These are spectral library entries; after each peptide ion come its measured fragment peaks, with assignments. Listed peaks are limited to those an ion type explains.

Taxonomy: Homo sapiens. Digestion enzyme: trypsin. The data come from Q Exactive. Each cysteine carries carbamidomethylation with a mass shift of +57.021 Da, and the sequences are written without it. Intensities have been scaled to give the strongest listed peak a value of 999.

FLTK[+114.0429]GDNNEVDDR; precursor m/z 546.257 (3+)
[120.081, 999] immonium F
[175.119, 480] y1+
[233.164, 779] a2+
[261.159, 256] b2+
[290.145, 711] y2+
[344.193, 95] b3-H2O+
[405.172, 387] y3+
[504.241, 518] y4+
[615.274, 90] y5-H2O+
[633.283, 145] y5+
[638.279, 103] y10++
[680.292, 94] y11-NH3++
[688.804, 176] y11++
[861.362, 89] y7+
[1016.385, 94] y9-NH3+
[1033.425, 440] y9+
Estimated confidence: 0.99

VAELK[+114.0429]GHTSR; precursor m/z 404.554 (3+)
[102.056, 165] immonium E
[110.072, 210] immonium H
[143.118, 999] a2+
[171.113, 372] b2+
[175.119, 182] y1+
[363.199, 199] y3+
[400.212, 172] y6++
[456.753, 334] y7++
[512.273, 277] y8-H2O++
[521.277, 178] y8++
[556.793, 356] y9++
[557.282, 991] y5+
Estimated confidence: 0.99

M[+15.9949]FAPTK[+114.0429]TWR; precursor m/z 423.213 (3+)
[120.081, 917] immonium F
[175.118, 683] y1+
[267.118, 222] a2+
[295.110, 304] b2+
[361.198, 736] y2+
[366.146, 371] b3+
[462.244, 999] y3+
Estimated confidence: 0.99